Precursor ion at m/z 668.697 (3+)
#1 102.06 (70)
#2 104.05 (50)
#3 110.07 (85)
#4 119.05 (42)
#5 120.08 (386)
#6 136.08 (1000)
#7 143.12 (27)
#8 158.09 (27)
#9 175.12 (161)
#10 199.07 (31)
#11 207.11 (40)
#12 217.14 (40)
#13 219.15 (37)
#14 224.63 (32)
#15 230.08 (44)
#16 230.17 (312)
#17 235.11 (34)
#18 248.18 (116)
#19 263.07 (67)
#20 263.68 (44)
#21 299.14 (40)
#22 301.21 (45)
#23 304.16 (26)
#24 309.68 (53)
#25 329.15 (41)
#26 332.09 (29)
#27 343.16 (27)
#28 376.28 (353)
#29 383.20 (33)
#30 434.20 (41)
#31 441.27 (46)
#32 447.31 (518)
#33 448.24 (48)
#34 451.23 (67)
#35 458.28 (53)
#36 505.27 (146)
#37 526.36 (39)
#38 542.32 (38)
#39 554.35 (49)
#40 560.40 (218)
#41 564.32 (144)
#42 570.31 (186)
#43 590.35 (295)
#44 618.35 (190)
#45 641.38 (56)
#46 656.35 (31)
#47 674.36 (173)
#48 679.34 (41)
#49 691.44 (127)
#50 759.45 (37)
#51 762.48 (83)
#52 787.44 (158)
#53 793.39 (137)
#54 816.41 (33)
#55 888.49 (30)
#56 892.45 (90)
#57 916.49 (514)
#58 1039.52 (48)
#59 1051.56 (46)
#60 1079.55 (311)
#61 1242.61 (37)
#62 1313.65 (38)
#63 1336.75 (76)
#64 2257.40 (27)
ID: (+229.16)-K(+100.02)SEIEYYAMLAK(+229.16), highly likely, 90%
Modified residues: a TMT 6/10/11-plex tag on the N-terminus, succinylation on K1 and a TMT 6/10/11-plex tag on K12 | Formula: C86[13C]8H148N16[15N]2O27S | Calculated mass: 2003.0691 Da | Share of listed intensity explained: 57% | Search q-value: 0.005 | Protein match: Large ribosomal subunit protein eL30 (RPL30, P62888) | Location: 57-68 | Protein's organism: Homo sapiens | Neutral mass: 2003.069 Da | Residues the ladder does not order: S2-E3
Marked peaks:
#1 102.06 (70) (imm E)
#2 104.05 (50) (imm M)
#3 110.07 (85) (?)
#4 119.05 (42) (?)
#5 120.08 (386) (?)
#6 136.08 (1000) (imm Y)
#7 143.12 (27) (?)
#8 158.09 (27) (?)
#9 175.12 (161) (?)
#10 199.07 (31) (?)
#11 207.11 (40) (int YA-CO)
#12 217.14 (40) (?)
#13 219.15 (37) (?)
#14 224.63 (32) (?)
#15 230.08 (44) (?)
#16 230.17 (312) (tag ion)
#17 235.11 (34) (int YA)
#18 248.18 (116) (?)
#19 263.07 (67) (?)
#20 263.68 (44) (?)
#21 299.14 (40) (?)
#22 301.21 (45) (?)
#23 304.16 (26) (?)
#24 309.68 (53) (?)
#25 329.15 (41) (?)
#26 332.09 (29) (?)
#27 343.16 (27) (?)
#28 376.28 (353) (y1+)
#29 383.20 (33) (?)
#30 434.20 (41) (?)
#31 441.27 (46) (?)
#32 447.31 (518) (y2+)
#33 448.24 (48) (?)
#34 451.23 (67) (?)
#35 458.28 (53) (b1+)
#36 505.27 (146) (?)
#37 526.36 (39) (?)
#38 542.32 (38) (?)
#39 554.35 (49) (?)
#40 560.40 (218) (y3+)
#41 564.32 (144) (?)
#42 570.31 (186) (?)
#43 590.35 (295) (?)
#44 618.35 (190) (?)
#45 641.38 (56) (?)
#46 656.35 (31) (b3-H2O+)
#47 674.36 (173) (b3+)
#48 679.34 (41) (?)
#49 691.44 (127) (y4+)
#50 759.45 (37) (a4+)
#51 762.48 (83) (y5+)
#52 787.44 (158) (b4+)
#53 793.39 (137) (?)
#54 816.41 (33) (?)
#55 888.49 (30) (a5+)
#56 892.45 (90) (?)
#57 916.49 (514) (b5+)
#58 1039.52 (48) (?)
#59 1051.56 (46) (a6+)
#60 1079.55 (311) (b6+)
#61 1242.61 (37) (b7+)
#62 1313.65 (38) (b8+)
#63 1336.75 (76) (?)
#64 2257.40 (27) (?)

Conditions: The sample was prepared from Homo sapiens. The sample: strain: iPSC line with NKX2-1 GFP and SFTPC tdTomato reporters; material: iPSC-derived alveolar epithelial type 2 cells; genotype: doxycycline-inducible KRAS G12D in AAVS1; extract: whole proteome; tmt mix: doxycycline vs vehicle. The digesting enzyme was trypsin. Mass spectrometer: Q Exactive HF-X. Fragment peaks have been charge-reduced to 1+ wherever their charge could be determined.